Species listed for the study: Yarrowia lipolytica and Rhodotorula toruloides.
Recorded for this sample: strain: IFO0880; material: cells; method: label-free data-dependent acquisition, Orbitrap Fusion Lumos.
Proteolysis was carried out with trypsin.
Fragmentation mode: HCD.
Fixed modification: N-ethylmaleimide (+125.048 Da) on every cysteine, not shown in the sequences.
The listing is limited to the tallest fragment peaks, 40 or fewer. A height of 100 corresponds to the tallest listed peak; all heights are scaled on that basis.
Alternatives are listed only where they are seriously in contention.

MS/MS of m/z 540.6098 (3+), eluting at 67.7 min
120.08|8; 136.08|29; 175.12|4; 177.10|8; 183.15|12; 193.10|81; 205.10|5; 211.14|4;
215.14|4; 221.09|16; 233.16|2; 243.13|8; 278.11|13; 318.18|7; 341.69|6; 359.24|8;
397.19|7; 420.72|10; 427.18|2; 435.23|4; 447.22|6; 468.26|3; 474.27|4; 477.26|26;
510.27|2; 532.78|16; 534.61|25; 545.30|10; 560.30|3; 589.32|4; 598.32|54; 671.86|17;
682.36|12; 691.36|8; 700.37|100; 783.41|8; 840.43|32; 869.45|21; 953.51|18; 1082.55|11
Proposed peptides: {"GYGFLELGTHADALR": "very strong"}
Molecular formula: C73H110N20O22 | Share of listed intensity explained: 91% | Bond coverage: 12 of 14 | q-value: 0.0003 | Stretches of unproven order: G1-Y2, A13-L14
Fragment annotation: 120.08: immonium F, 136.08: immonium Y, 175.12: y1, 177.10: internal-GF-CO, 193.10: a2, 205.10: internal-GF, 215.14: internal-LE-CO, 221.09: b2, 243.13: internal-LE, 278.11: b3, 318.18: internal-GFL, 341.69: y6++, 359.24: y3, 420.72: y8++, 447.22: internal-GFLE, 468.26: y9-H2O++, 474.27: y4, 477.26: y9++, 532.78: y10-H2O++, 534.61: precursor-H2O+++, 545.30: y5, 589.32: y11-H2O++, 598.32: y11++, 671.86: y12++, 682.36: y6, 691.36: y13-H2O++, 700.37: y13++, 783.41: y7, 840.43: y8, 953.51: y9, 1082.55: y10